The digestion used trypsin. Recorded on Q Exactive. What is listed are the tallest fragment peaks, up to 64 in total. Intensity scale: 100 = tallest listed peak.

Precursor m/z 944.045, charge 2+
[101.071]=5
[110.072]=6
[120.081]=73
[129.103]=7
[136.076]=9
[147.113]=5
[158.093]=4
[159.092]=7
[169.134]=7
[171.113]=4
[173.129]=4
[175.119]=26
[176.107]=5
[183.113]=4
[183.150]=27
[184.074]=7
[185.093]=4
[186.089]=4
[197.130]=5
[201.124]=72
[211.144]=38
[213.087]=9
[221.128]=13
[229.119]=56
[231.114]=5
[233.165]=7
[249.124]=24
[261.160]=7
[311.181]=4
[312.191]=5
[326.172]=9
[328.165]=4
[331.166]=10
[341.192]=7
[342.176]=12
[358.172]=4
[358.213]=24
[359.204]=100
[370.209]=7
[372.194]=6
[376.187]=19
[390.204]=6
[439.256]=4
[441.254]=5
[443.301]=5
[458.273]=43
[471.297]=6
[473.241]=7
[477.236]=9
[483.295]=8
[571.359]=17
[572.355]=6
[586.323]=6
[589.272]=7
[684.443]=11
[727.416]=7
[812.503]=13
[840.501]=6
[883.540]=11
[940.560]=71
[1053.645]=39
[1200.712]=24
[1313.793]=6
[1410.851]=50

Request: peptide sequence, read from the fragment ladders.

For the precursor at m/z 944.045 in charge state 2+, the neutral mass is 1886.075 Da.

Beginning at water plus a proton (19.018), read the y ions from the C-terminus:
y1 175.119: +156.101 = R
y3 359.204: +184.085 = a gap consistent with P + S
y4 458.273: +99.069 = V
y5 571.359: +113.086 = L/I
y6 684.443: +113.084 = L/I
y7 812.503: +128.060 = Q
y8 883.540: +71.037 = A
y9 940.560: +57.020 = G
y10 1053.645: +113.085 = L/I
y11 1200.712: +147.067 = F
y12 1313.793: +113.081 = L/I
y13 1410.851: +97.058 = P
Taking the last y ion from MH+ leaves 476.23 = a gap of unknown composition

Stepping through the b ions from the N-terminus, beginning from a proton (1.007):
b2 229.119: +228.112 = a gap consistent with D + L/I, or E + V, or M + P
b3 376.187: +147.068 = F
b4 477.236: +101.049 = T

Reading, N- to C-terminus: [228.112]FTPLFLGAQLLV[184.085]R (unresolved stretches are given as masses). Read L as L or I.

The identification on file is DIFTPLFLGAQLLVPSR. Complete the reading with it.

Gap 228.112 -> DI (228.111)
Gap 184.085 -> PS (184.085)
Its calculated mass is 1886.067 Da, and the precursor gives 1886.075.

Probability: 99%
Assigned peaks: y1 (175.12); y3 (359.20); y4 (458.27); y5 (571.36); y6 (684.44); y7 (812.50); y8 (883.54); y9 (940.56); y10 (1053.65); y11 (1200.71); y12 (1313.79); y13 (1410.85); b2 (229.12); b3 (376.19); b4 (477.24); y1-17 (158.09); y3-18 (341.19); y3-17 (342.18); a2 (201.12); internal VP-28 (169.13); internal LG (171.11); internal PL-28 (183.15); internal PS (185.09); internal VP (197.13); internal PL (211.14); internal FT-28 (221.13); internal FT-18 (231.11); internal IF-28 (233.17); internal FT (249.12); internal IF (261.16); internal TPL (312.19); internal PLF (358.21); internal LGAQ (370.21); internal PLFL (471.30); Imm-Q (101.07); Imm-F (120.08)